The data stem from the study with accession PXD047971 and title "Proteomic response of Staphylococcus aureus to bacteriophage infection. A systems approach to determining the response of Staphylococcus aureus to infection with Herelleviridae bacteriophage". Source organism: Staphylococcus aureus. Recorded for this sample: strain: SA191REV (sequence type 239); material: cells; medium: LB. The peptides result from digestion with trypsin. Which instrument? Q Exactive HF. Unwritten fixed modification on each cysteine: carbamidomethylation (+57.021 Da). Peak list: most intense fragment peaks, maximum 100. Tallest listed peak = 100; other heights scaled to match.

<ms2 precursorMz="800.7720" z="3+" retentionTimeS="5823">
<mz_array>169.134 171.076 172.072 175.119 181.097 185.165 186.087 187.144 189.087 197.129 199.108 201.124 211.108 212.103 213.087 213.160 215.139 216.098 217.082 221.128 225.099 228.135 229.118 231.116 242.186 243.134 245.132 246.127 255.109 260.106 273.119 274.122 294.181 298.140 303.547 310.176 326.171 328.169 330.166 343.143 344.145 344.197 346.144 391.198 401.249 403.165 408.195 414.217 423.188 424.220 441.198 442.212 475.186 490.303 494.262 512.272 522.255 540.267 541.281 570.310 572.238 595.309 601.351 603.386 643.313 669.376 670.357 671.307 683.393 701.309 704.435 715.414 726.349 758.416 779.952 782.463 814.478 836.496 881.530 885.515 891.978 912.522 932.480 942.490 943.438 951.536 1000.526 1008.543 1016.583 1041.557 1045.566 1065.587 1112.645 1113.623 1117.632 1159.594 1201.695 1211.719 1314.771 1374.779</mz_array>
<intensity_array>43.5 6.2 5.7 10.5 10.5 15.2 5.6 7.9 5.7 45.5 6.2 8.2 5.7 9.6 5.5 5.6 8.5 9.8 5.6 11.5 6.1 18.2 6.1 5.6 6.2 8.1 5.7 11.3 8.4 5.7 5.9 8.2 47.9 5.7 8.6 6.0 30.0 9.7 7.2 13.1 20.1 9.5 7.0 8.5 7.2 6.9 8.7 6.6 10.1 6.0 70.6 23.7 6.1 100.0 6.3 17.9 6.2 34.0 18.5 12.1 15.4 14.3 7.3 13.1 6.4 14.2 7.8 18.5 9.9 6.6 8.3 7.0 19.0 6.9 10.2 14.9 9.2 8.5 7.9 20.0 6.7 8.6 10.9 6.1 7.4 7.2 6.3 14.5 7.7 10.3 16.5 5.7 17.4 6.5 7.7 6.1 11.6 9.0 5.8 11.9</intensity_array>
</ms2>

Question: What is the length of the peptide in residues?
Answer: Its length is 22 residues.

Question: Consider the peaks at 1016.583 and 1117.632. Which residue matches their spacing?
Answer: The two peaks differ by 101.049; this matches threonine (T), residue mass 101.048.

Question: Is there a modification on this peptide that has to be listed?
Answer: The answer is no.

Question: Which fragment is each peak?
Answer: 294.181: y2 | 197.129: y3^2 | 490.303: y4 | 603.386: y5 | 704.435: y6 | 401.249: y7^2 | 1016.583: y9 | 1117.632: y10 | 213.160: b2 | 683.393: b7 | 782.463: b8 | 881.530: b9 | 1041.557: b10 | 912.522: y8-17 | 1045.566: b20-17^2 | 185.165: a2 | 212.103: int PGG | 343.143: int PGGM | 344.197: int PVF | 403.165: int CLE | 442.212: int PGGMV | 541.281: int PGGMVV

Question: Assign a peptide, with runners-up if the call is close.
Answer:
#1 VLKPGGMVVCLETSQPTLPVFK: 0.99

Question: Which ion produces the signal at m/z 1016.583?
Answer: m/z 1016.583 corresponds to y9, i.e. the last 9 residues (SQPTLPVFK), charge 1+.

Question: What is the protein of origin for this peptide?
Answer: Demethylmenaquinone methyltransferase (menG, P67061), residues 142 to 163.